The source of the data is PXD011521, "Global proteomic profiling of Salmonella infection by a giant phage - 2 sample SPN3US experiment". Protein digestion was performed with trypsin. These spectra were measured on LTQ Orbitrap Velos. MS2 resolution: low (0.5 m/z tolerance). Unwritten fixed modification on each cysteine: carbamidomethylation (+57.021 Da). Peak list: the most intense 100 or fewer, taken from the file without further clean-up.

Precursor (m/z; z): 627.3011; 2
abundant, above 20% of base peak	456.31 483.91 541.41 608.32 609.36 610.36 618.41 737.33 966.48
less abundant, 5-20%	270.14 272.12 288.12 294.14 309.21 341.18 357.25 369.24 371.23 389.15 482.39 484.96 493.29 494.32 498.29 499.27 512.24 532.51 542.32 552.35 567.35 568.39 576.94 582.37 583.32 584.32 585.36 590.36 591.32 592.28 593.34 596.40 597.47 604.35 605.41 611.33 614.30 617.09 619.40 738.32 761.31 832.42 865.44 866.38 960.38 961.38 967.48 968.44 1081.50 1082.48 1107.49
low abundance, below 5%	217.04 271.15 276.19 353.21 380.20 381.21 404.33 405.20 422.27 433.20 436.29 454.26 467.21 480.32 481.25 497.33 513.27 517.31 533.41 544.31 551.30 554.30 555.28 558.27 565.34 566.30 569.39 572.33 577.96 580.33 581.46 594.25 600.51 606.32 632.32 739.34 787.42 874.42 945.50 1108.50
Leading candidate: TADTKDEAQFK - firm
Mods: none | Elemental formula: C53H84N14O21 | Matched intensity: 44% | Cleavages seen: 10 of 10 | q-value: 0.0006
Marked peaks: b(3)-H2O = 270.14 | y(2)-H2O = 276.19 | b(3) = 288.12 | y(2) = 294.14 | b(4)-H2O = 371.23 | b(4) = 389.15 | y(3)-NH3 = 405.20 | y(3) = 422.27 | y(8)^2 = 483.91 | y(4) = 493.29 | y(4) M+1 = 494.32 | b(5)-H2O = 499.27 | b(5) = 517.31 | y(9)^2 = 541.41 | y(10)^2 = 576.94 | y(5)-H2O or a(6) = 604.35 | b(6)-H2O = 614.30 | precursor-H2O^2 = 618.41 | b(6) = 632.32 | y(6) = 737.33 | y(6) M+1 = 738.32 | b(7) = 761.31 | b(8) = 832.42 | y(7) = 865.44 | y(7) M+1 = 866.38 | b(9) = 960.38 | b(9) M+1 = 961.38 | y(8) = 966.48 | y(8) M+1 = 967.48 | y(9) = 1081.50 | y(9) M+1 = 1082.48 | b(10) = 1107.49 | b(10) M+1 = 1108.50